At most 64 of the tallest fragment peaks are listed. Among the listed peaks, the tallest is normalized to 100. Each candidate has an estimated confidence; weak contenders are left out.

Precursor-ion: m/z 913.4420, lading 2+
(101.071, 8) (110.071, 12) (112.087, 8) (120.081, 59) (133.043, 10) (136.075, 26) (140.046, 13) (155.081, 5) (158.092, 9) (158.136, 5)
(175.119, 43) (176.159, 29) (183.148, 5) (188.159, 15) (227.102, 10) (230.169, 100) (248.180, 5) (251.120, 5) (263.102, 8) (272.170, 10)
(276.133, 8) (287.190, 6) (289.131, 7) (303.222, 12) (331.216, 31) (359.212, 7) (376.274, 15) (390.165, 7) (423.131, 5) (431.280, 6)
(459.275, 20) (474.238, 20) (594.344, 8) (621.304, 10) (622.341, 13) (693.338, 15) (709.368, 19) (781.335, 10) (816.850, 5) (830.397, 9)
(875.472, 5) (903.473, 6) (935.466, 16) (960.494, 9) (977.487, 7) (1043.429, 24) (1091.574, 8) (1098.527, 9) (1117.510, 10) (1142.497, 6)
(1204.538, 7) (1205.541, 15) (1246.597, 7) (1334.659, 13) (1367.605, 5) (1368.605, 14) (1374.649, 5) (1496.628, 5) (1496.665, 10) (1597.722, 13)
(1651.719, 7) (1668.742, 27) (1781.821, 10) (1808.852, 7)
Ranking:
* [TMT6plex]-TQYSPEYFQFMR | 99%
Formula: C82[13C]4H121N18[15N]O23S | Precursor error: -0.7 ppm | Matched intensity: 49% | Cleavages seen: 7 of 11 | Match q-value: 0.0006 | Measured neutral mass: 1824.869 Da | Order not fixed by the main ion series: P5-E6, F8-M11
Fragment matches: 175.119 y(1), 1117.510 y(8), 1204.538 y(9), 1367.605 y(10), 331.216 b(1), 459.275 b(2), 622.341 b(3), 709.368 b(4), 935.466 b(6), 1098.527 b(7), 158.092 y(1)-NH3, 289.131 y(2)-NH3, 303.222 a(1), 431.280 a(2), 594.344 a(3), 390.165 int PEY, 101.071 imm Q, 112.087 imm R-NH3, 120.081 imm F, 136.075 imm Y, 230.169 whole tag

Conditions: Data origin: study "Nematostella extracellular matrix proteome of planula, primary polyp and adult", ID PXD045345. Species sampled: Nematostella vectensis. Sample conditions: material: decellularized mesoglea (extracellular matrix). Cleaved with trypsin. The spectra were recorded on Q Exactive.